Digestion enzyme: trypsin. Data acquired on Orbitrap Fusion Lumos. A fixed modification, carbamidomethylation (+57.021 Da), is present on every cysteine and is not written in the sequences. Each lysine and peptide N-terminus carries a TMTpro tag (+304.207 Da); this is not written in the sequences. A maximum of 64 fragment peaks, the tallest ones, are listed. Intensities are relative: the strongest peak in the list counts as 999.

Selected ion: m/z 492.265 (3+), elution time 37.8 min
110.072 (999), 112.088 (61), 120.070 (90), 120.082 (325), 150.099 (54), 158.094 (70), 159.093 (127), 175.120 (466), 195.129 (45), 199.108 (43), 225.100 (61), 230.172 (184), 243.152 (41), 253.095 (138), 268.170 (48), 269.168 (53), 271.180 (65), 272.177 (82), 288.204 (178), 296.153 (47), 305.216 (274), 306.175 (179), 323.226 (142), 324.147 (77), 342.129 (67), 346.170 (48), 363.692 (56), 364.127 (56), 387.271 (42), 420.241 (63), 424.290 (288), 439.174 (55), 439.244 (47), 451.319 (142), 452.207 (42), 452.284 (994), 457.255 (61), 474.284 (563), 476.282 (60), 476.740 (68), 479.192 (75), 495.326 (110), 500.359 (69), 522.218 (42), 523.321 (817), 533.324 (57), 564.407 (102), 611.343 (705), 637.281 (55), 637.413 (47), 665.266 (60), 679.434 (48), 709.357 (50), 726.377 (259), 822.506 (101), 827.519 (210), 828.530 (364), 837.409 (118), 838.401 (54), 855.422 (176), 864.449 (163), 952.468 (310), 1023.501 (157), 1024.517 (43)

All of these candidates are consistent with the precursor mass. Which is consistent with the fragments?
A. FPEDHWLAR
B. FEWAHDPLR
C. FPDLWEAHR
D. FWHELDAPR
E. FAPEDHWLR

(E)
Matches among the b and y ions: 3 for A, 4 for B, 3 for C, 5 for D and 14 for E.

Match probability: 0.99
Ions assigned:
m/z 110.072: imm H
m/z 112.088: imm R-NH3
m/z 120.082: imm F
m/z 158.094: y1-NH3
m/z 159.093: imm W
m/z 175.120: y1
m/z 225.100: int DH-CO
m/z 253.095: int DH
m/z 271.180: y2-NH3
m/z 288.204: y2
m/z 296.153: int HW-CO
m/z 305.216: cleaved tag
m/z 306.175: y4(2+)
m/z 324.147: int HW
m/z 342.129: int PED
m/z 363.692: y5(2+)
m/z 424.290: a1
m/z 439.174: int DHW
m/z 452.284: b1
m/z 457.255: y3-NH3
m/z 474.284: y3
m/z 476.740: y7(2+)
m/z 479.192: int PEDH
m/z 495.326: a2
m/z 523.321: b2
m/z 611.343: y4
m/z 665.266: int PEDHW
m/z 726.377: y5
m/z 837.409: y6-H2O
m/z 855.422: y6
m/z 864.449: b5
m/z 952.468: y7
m/z 1023.501: y8